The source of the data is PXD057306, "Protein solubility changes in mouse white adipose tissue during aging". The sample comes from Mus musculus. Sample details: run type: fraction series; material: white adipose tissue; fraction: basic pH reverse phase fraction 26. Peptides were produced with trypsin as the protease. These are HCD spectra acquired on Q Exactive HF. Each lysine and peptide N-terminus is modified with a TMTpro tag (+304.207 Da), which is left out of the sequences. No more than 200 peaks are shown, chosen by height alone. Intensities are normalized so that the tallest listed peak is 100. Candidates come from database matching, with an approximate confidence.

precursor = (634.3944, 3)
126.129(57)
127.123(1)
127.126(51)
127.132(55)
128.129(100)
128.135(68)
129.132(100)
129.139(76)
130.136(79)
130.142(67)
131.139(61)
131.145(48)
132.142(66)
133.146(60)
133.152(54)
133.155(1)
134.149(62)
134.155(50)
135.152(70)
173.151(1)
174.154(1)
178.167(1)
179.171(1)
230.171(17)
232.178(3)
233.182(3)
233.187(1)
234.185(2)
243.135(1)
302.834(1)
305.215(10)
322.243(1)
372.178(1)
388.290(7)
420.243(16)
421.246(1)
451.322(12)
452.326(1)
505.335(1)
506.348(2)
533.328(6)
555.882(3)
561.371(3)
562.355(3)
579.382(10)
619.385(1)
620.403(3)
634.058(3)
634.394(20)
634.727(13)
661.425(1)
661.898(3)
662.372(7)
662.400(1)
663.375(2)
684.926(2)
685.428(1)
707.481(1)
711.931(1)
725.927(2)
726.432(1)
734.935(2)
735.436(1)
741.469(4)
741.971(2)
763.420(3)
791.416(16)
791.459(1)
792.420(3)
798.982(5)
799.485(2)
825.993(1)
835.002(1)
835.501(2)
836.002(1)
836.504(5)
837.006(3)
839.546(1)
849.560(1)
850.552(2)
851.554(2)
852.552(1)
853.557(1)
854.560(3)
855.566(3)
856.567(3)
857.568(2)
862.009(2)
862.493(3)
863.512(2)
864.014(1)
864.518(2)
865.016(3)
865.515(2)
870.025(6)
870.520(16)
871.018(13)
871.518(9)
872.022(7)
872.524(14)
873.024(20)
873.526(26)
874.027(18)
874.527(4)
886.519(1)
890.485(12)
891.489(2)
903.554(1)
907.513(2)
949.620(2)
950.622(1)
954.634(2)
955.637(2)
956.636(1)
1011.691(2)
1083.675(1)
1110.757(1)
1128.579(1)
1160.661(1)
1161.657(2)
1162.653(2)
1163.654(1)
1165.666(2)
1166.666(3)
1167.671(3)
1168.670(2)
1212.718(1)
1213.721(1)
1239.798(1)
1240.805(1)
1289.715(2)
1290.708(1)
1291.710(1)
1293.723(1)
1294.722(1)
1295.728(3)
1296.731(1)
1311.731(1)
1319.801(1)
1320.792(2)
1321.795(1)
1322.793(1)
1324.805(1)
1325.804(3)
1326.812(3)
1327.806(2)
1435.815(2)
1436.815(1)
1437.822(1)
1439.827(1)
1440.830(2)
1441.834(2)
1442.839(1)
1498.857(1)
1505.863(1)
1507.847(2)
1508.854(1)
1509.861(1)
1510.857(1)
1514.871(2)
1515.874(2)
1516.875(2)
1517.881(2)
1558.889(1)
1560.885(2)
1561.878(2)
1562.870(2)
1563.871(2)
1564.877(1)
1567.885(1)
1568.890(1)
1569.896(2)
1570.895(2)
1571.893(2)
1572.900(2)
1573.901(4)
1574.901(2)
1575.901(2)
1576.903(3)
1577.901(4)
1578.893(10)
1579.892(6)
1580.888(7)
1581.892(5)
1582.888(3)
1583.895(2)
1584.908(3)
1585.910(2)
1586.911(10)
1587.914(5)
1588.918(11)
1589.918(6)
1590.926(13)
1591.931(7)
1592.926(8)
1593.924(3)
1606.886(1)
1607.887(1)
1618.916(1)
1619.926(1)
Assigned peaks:
* 451.322 = y1 +K
* 579.382 = y2 +Q
* 1011.691 = y3 +K
* 506.348 = y3²⁺
* 1110.757 = y4 +V
* 555.882 = y4²⁺
* 1239.798 = y5 +E
* 620.403 = y5²⁺
* 684.926 = y6²⁺ +E
* 741.469 = y7²⁺ +L
* 420.243 = b1 +D
* 533.328 = b2 +L
* 662.372 = b3 +E
* 791.416 = b4 +E
* 890.485 = b5 +V
* 1322.793 = b6 +K
* 661.898 = b6²⁺
* 725.927 = b7²⁺ +Q
* 561.371 = y2-H2O
* 562.355 = y2-NH3
* 505.335 = a2
* 763.420 = a4
* 862.493 = a5
* 634.394 = p³⁺
* 372.178 = internal LEE
* 661.425 = internal EVK
* 305.215 = cleaved tag
* 126.129 = tag reporter
* 127.123 = tag reporter
* 127.126 = tag reporter
* 127.132 = tag reporter
* 128.129 = tag reporter
* 128.135 = tag reporter
* 129.132 = tag reporter
* 129.139 = tag reporter
* 130.136 = tag reporter
* 130.142 = tag reporter
* 131.139 = tag reporter
* 131.145 = tag reporter
* 132.142 = tag reporter
* 133.146 = tag reporter
* 133.152 = tag reporter
* 133.155 = tag reporter
* 134.149 = tag reporter
* 134.155 = tag reporter
* 135.152 = tag reporter
* 421.246 = b1 iso1
* 452.326 = y1 iso1
* 634.727 = p³⁺ iso1
* 662.400 = b6²⁺ iso1
* 663.375 = b3 iso1
* 685.428 = y6²⁺ iso1
* 726.432 = b7²⁺ iso1
* 741.971 = y7²⁺ iso1
* 792.420 = b4 iso1
* 891.489 = b5 iso1
* 1240.805 = y5 iso1
Candidate: DLEEVKQK
Confidence in the match: 0.99
Alternatives: none found
Modifications: only the fixed ones | Formula: C66[13C]21H148N14[15N]6O25 | Monoisotopic mass: 1900.1451 Da | Precursor mass error: +8.5 ppm | Matched intensity: 75% | Cleavages seen: 7 of 7 | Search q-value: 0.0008 | Observed mass: 1900.161 Da | Stretches of unproven order: none